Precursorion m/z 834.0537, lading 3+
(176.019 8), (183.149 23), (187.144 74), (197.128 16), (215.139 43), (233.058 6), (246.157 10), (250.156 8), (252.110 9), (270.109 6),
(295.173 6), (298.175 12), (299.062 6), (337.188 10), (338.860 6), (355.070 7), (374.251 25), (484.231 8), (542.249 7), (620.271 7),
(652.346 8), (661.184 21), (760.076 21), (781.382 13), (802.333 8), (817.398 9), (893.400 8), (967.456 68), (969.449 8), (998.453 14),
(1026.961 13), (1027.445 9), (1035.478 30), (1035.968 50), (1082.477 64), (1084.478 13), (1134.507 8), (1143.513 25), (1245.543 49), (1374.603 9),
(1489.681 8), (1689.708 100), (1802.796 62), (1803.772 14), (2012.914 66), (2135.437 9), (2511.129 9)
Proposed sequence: ITTDGPILSNNEYDGEEYDARK
Conf.: high
Modifications: none; Molecular formula: C106H162N28O42; Calculated monoisotopic mass: 2499.1401 Da; Precursor error: -0.3 ppm; Cleavages seen: 12 of 21; Protein match: alpha-L-rhamnosidase (BKM63_19730, A0A1J7CF70); Location: 287-308
Fragment ions:
  1689.71 y14
  187.14 a2
  967.46 y8
  2012.91 y17
  1082.48 y9
  1802.80 y15
  1245.54 y10
  215.14 b2
  1035.48 y18^2+
  374.25 y3
  1143.51 y20^2+
  197.13 b2-18
  998.45 y17-17^2+
  781.38 y6
  1026.96 y18-17^2+
  1084.48 y19-17^2+
  298.18 b3-18
  1374.60 y11
  652.35 y5
  1134.51 y20-18^2+
  893.40 y7-17
  484.23 y8^2+
  270.11 int(DGP)

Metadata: Sample source (organism): Flavobacterium johnsoniae. Sample conditions: strain: CJ1827 (streptomycin-resistant derivative of ATCC 17061); material: cell lysate; medium: Casitone Yeast Extract (CYE); extract: anti-GFP co-immunoprecipitation after DSSO cross-linking. Enzyme used for proteolysis: trypsin. Mass spectrometer: Q Exactive Plus. Peaks come from MaxQuant's processed lists, in which most multiply charged fragments are given as 1+.